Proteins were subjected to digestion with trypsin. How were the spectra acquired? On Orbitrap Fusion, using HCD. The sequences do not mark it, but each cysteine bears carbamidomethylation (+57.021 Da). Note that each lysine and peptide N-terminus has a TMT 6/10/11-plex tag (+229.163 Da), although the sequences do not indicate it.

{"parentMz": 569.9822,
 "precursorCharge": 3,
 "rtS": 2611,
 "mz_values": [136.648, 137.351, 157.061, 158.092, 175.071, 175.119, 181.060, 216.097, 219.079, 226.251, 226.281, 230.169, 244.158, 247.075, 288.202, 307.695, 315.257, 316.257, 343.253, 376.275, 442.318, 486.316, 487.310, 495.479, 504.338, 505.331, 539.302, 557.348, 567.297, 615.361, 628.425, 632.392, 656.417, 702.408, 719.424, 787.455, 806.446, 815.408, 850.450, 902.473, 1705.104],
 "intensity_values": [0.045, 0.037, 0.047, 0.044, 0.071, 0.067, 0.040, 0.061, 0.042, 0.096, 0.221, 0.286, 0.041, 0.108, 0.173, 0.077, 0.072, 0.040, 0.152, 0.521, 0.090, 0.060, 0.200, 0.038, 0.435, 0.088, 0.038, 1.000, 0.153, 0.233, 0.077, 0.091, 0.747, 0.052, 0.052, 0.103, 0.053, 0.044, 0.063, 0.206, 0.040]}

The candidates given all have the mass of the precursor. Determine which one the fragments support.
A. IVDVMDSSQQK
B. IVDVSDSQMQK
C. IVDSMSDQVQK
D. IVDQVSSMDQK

(A)
In terms of matched b and y ions, the counts are 9 for A, 7 for B, 5 for C and 5 for D.

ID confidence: 99%
Identified fragments: int SS-H2O 157.061, int SS 175.071, int SQ 216.097, int MD-CO 219.079, intact tag 230.169, y2-NH3²⁺ 244.158, int MD 247.075, a1 315.257, b1 343.253, y1 376.275, b2 442.318, y2-NH3 487.310, y2 504.338, b3 557.348, y8-H2O²⁺ 567.297, y3-NH3 615.361, a4 628.425, y3 632.392, b4 656.417, y4 719.424, b5 787.455